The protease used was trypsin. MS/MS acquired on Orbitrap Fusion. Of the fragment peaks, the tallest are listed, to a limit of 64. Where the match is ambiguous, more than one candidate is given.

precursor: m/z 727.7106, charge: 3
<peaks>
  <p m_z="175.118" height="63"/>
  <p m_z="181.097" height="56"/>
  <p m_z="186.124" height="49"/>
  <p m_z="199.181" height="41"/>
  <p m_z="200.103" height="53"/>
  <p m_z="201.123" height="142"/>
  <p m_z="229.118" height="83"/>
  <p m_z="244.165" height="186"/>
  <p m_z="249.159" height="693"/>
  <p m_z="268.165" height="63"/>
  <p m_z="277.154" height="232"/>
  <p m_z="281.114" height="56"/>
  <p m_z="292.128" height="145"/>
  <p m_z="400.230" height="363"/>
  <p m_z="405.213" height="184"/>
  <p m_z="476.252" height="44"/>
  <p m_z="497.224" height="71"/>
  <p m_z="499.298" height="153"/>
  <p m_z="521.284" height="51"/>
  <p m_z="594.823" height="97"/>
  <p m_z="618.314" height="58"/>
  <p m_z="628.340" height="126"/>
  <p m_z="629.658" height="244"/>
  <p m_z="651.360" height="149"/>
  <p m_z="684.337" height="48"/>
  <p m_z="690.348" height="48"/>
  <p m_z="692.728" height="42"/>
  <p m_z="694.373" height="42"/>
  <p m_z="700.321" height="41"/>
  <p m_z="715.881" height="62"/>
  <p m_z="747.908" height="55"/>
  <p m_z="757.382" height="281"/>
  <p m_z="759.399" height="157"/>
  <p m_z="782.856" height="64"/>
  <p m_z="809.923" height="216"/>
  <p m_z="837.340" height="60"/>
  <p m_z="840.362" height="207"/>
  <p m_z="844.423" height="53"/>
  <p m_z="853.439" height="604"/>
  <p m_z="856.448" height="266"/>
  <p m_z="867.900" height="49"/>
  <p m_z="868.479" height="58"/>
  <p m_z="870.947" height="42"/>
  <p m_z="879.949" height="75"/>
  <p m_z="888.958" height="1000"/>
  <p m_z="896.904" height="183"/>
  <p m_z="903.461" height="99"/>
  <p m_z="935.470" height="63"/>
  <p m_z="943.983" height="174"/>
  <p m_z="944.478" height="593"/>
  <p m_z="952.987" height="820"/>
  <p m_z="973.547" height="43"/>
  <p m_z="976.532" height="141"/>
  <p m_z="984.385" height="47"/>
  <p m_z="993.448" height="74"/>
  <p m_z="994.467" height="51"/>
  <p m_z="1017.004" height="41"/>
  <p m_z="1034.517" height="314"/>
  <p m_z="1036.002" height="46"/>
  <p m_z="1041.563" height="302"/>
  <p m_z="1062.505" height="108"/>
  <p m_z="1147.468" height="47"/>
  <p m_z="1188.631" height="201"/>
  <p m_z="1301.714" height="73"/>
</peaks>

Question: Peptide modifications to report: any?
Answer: No reportable modification.

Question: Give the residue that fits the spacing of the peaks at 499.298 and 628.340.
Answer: Here the gap is 129.042, a match for glutamate (E) with its residue mass of 129.043.

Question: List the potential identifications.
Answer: IYQASTSELFGKVEEVPQR, 99%

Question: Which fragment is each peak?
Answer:
175.118 y_1
186.124 internal-GK
200.103 internal-QA
201.123 internal-VE-CO
229.118 internal-VE
249.159 a_2
277.154 b_2
292.128 internal-YQ
400.230 y_3
405.213 b_3
476.252 b_4
499.298 y_4
521.284 y_9²⁺
594.823 y_10²⁺
628.340 y_5
651.360 y_11²⁺
715.881 y_12²⁺
757.382 y_6
759.399 y_13²⁺
809.923 y_14²⁺
853.439 y_15²⁺
856.448 y_7
879.949 y_16-H2O²⁺
888.958 y_16²⁺
943.983 y_17-H2O²⁺
944.478 y_17-NH3²⁺
952.987 y_17²⁺
1034.517 y_18²⁺
1041.563 y_9
1188.631 y_10
1301.714 y_11

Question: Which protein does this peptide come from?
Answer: GDP-mannose 4,6-dehydratase (gmd, C0CVQ5, [Clostridium] asparagiforme), residues 122 to 140.

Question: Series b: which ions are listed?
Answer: b2, b3 and b4.